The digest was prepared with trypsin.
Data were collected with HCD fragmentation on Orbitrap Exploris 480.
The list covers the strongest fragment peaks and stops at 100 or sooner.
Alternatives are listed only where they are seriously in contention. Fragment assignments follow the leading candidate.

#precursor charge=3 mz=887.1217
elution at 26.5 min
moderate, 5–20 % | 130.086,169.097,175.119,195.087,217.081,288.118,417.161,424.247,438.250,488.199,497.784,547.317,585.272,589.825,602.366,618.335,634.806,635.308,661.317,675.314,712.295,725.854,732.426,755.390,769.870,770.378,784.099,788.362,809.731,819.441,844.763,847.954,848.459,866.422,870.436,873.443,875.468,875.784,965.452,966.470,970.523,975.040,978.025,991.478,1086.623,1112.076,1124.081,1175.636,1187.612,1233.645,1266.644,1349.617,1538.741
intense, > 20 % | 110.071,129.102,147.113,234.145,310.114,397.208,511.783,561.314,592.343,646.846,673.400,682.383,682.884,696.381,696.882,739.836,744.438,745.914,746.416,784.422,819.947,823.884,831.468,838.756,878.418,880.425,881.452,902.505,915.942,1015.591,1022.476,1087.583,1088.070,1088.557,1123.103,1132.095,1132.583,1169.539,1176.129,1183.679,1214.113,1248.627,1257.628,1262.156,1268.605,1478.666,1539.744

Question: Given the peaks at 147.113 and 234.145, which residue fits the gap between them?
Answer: The spacing comes out at 87.032. That corresponds to serine (S), residue mass 87.032.

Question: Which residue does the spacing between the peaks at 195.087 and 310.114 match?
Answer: The separation is 115.027, consistent with aspartate (D) at residue mass 115.027.

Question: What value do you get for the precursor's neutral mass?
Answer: 2658.343 Da, obtained as 3 × (m/z − 1.00728).

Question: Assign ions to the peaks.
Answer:
147.11: y1 +K
234.15: y2 +S
397.21: y3 +Y
712.30: y6 +PCD
965.45: y8 +PR
1022.48: y9 +G
1169.54: y10 +F
585.27: y10++
1268.61: y11 +V
634.81: y11++
1538.74: y15
769.87: y15++
1175.64: y22++
195.09: b2 +HG
310.11: b3 +D
438.25: b8++
511.78: b9++ +F
561.31: b10++ +V
589.83: b11++ +G
618.34: b12++ +G
646.85: b13++ +G
696.38: b14++ +V
745.91: b15++ +V
819.44: b16++ +F
847.95: b17++ +G
129.10: y1-H2O
130.09: y1-NH3
1248.63: b24-NH3++
881.45: precursor-NH3+++
110.07: Imm-H
635.31: y11++ isotope
696.88: b14++ isotope
746.42: b15++ isotope
770.38: y15++ isotope
819.95: b16++ isotope
848.46: b17++ isotope
1539.74: y15 isotope

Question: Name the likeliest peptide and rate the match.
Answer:
1. HGDKRAPIFVGGGVVFGPRPCDYSK	0.99
Likely interfering peptide: TDAEAPHRPSTWEPALASAAEAVKR (3+), giving y1 175.12, b2 217.08, b3 288.12, b4 417.16, b5 488.20, y5 602.37, y6 673.40, y7 744.44, y8 831.47, y9 902.51, y10 1015.59, y11 1086.62, y12 1183.68, b12 1349.62, b13 1478.67